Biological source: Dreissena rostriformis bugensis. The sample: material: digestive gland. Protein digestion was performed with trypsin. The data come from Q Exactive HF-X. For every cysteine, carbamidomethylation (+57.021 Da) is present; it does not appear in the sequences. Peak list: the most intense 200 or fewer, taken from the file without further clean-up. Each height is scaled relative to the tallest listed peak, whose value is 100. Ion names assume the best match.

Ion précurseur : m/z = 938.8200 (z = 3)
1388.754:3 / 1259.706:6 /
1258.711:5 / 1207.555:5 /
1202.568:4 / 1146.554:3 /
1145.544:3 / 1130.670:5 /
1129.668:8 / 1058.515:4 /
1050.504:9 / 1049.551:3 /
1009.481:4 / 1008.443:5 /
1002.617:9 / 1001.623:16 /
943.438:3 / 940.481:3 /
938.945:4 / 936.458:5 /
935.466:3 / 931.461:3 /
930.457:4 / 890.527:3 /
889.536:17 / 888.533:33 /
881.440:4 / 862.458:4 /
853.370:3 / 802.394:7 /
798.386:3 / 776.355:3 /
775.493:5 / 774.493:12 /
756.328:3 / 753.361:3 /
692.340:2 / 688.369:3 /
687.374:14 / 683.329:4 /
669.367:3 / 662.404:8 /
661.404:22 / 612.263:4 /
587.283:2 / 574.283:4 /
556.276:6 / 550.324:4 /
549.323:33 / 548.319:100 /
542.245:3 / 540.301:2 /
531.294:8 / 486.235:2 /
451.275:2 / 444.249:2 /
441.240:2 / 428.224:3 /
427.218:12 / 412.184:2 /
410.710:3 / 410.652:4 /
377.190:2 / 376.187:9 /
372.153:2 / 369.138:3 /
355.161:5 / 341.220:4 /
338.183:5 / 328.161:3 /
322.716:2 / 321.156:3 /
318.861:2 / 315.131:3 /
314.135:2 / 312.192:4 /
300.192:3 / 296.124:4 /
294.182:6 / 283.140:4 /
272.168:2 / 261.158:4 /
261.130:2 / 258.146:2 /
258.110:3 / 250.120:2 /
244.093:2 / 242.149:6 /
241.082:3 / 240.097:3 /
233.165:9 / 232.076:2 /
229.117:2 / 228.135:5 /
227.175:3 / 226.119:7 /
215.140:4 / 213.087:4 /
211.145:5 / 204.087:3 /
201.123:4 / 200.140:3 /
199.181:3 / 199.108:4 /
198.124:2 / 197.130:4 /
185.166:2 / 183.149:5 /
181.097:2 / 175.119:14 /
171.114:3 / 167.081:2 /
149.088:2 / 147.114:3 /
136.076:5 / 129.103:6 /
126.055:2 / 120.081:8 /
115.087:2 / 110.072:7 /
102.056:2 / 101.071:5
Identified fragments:
101.071 → immonium Q
102.056 → immonium E
120.081 → immonium F
136.076 → immonium Y
171.114 → PT-CO internal
175.119 → y1
181.097 → PT-H2O internal
183.149 → IP-CO internal
197.130 → TL-H2O internal
198.124 → PQ-CO internal
199.108 → PT internal
199.181 → LI-CO internal
200.140 → LN-CO internal
201.123 → LD-CO internal
211.145 → IP internal
213.087 → DP internal
215.140 → TL internal
226.119 → PQ internal
227.175 → LI internal
228.135 → LN internal
229.117 → LD internal
233.165 → a2
240.097 → QE-H2O internal
242.149 → QL internal
244.093 → DQ internal
258.110 → QE internal
261.158 → b2
283.140 → GPQ internal
294.182 → PTL-H2O internal
296.124 → DPT-H2O internal
312.192 → PTL internal
314.135 → DPT internal
321.156 → y2-NH3
338.183 → y2
341.220 → LNL internal
355.161 → PQE internal
372.153 → DQQ internal
376.187 → b3
377.190 → b3 iso1
412.184 → GPQE internal
427.218 → DPTL internal
428.224 → DPTL internal iso1
531.294 → y4-NH3
548.319 → y4
549.323 → y4 iso1
550.324 → y4 iso2
556.276 → b5-H2O
574.283 → b5
612.263 → PQEEQ internal
661.404 → y5
662.404 → y5 iso1
669.367 → b6-H2O
687.374 → b6
774.493 → y6
775.493 → y6 iso1
802.394 → b7
888.533 → y7
889.536 → y7 iso1
930.457 → b8
931.461 → b8 iso1
1001.623 → y8
1058.515 → b9
1129.668 → y9
1130.670 → y9 iso1
1145.544 → b10
1146.554 → b10 iso1
1202.568 → b11
1258.711 → y10
1259.706 → y10 iso1
Candidate sequences:
  LFDPTLDQQSGPQEEQLNLIPIYR, probability 0.90
PTMs: none
Monoisotopic mass: 2813.4236 Da
Error: +5.2 ppm
Bond coverage: 18 of 23
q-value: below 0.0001
Neutral mass: 2813.438 Da